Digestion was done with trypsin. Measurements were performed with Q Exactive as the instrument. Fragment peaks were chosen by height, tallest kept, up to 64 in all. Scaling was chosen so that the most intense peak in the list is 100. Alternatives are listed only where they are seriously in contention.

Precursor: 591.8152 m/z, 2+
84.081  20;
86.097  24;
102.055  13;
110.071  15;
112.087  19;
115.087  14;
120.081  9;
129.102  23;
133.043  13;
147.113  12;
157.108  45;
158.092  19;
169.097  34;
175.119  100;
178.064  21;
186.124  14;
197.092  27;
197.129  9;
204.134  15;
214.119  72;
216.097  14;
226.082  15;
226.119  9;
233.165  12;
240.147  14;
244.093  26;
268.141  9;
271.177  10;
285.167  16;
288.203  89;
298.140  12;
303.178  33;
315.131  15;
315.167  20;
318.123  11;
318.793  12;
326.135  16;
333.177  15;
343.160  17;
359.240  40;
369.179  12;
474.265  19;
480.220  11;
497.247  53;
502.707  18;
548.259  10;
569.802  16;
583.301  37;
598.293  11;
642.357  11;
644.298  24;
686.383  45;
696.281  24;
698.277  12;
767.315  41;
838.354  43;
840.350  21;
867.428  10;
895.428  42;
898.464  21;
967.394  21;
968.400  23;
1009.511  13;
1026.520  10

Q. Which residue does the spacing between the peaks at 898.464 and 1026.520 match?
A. The gap amounts to 128.056; the matching residue is glutamine (Q) at residue mass 128.059.

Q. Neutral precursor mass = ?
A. In daltons, 1181.616, from (m/z − 1.00728) × 2.

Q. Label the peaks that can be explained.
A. Imm-L/I (86.097) | Imm-E (102.055) | Imm-R-NH3 (112.087) | y1-H2O (157.108) | y1-NH3 (158.092) | y1 (175.119) | b2-NH3 (268.141) | y2-NH3 (271.177) | b2 (285.167) | y2 (288.203) | PAE internal (298.140) | b4-NH3 (480.220) | b4 (497.247) | p-NH3²⁺ (583.301) | b5 (598.293) | y6 (686.383) | a8 (867.428) | b8 (895.428) | y8 (898.464) | y9 (1026.520)

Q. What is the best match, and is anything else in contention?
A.
* RQPDTPAELR	0.99

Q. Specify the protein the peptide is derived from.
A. Maleylacetoacetate isomerase (Gstz1, Q9WVL0), residues 206 to 215.

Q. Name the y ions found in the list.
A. y1, y2, y6, y8 and y9.